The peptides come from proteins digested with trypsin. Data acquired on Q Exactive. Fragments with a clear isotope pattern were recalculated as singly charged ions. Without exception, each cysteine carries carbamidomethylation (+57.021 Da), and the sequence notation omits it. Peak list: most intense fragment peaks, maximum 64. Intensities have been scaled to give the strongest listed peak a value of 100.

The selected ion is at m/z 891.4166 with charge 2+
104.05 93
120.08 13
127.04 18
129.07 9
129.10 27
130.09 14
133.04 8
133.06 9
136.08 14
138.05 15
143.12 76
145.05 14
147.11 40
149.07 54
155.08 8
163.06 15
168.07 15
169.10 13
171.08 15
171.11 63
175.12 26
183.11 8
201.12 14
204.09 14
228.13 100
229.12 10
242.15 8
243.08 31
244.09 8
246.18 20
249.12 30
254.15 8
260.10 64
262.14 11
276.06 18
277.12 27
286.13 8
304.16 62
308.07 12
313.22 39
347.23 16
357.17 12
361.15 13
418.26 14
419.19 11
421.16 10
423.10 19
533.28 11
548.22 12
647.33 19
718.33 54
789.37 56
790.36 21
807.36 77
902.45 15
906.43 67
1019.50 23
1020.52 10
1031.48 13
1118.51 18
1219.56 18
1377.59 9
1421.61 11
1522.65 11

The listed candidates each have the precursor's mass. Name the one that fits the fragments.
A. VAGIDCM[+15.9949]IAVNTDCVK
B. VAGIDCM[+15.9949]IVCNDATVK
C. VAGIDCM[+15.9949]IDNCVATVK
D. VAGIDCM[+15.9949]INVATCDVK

(B)

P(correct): 99%
Fragment ions:
mz,ion
104.05,imm M
129.07,int(AG)
129.10,y1-H2O
130.09,y1-NH3
133.04,imm C(cam)
143.12,a2
147.11,y1
171.11,b2
183.11,int(TV-H2O)
201.12,int(TV)
228.13,b3
229.12,int(ID)
242.15,int(AGI)
246.18,y2
260.10,int(VC)
276.06,int(DC)
308.07,int(CM[+15.9949])
347.23,y3
357.17,int(AGID)
418.26,y4
421.16,int(CM[+15.9949]I)
423.10,int(DCM[+15.9949])
533.28,y5
647.33,y6
807.36,y7
906.43,y8
1019.50,y9